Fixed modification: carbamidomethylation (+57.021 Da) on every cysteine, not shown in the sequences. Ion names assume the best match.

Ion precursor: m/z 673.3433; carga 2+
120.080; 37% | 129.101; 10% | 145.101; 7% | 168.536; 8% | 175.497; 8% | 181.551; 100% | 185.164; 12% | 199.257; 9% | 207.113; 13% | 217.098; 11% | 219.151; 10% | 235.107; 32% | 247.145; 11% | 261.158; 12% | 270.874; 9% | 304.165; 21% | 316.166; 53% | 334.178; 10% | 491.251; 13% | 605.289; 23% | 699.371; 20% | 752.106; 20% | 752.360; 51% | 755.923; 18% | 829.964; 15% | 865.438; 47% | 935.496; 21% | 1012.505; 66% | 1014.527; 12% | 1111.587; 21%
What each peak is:
- imm(F), 120.080
- y1-H2O+, 129.101
- a2+, 207.113
- b2-H2O+, 217.098
- VF-CO internal, 219.151
- b2+, 235.107
- VF internal, 247.145
- y2+, 261.158
- b3-H2O+, 316.166
- b3+, 334.178
- y4+, 491.251
- y5+, 605.289
- y6+, 752.360
- y7+, 865.438
- y8+, 1012.505
- y9+, 1111.587
Proposed sequence: FSVFLFNTENK [secure, 99%]
Elemental formula: C64H92N14O18
Calculated monoisotopic mass: 1344.6714 Da
Precursor mass error: +0.5 ppm
Cleavages seen: 7 of 10
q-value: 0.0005
Organism: Mus musculus
Residues whose order the peaks leave open: F1-S2, T8-E9, N10-K11

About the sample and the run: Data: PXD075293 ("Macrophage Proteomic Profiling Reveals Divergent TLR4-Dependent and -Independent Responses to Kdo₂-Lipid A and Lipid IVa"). The sample was obtained from Mus musculus. Conditions of this sample: strain: immortalized bone-marrow-derived macrophages (iBMDM); material: cells; genotype: wild type; treatment: Pam3CSK4 priming then transfected Kdo2-lipid A (double stimulation); time: 6 h priming then 24 h transfection. The peptides result from digestion with trypsin. The peptide ions were fragmented by HCD; the mass spectrometer was LTQ Orbitrap Elite.